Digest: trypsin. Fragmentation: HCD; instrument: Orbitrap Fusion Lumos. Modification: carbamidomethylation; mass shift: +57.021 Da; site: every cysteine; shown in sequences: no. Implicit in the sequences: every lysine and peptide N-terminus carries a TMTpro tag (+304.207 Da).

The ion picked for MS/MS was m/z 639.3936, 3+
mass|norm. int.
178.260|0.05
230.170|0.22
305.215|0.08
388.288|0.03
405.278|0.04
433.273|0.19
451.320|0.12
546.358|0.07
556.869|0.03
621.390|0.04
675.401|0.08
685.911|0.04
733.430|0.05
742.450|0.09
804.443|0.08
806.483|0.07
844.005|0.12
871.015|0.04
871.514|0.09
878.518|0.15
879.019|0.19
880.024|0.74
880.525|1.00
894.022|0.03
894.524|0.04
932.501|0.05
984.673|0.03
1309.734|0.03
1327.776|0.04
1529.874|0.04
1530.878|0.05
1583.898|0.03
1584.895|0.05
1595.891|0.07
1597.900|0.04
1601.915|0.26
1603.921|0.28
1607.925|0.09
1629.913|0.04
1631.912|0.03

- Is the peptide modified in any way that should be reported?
  No modifications to list.

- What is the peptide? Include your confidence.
  QIEEQTKK [near certain, 99%]

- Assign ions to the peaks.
  433.273: b1
451.320: y1
742.450: y7^2+
305.215: whole tag
804.443: b4
675.401: b3
546.358: b2
733.430: b7^2+
932.501: b5
685.911: y6^2+
405.278: a1
621.390: y5^2+
984.673: y3
556.869: y4^2+

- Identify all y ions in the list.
  y1, y3, y4, y5, y6 and y7.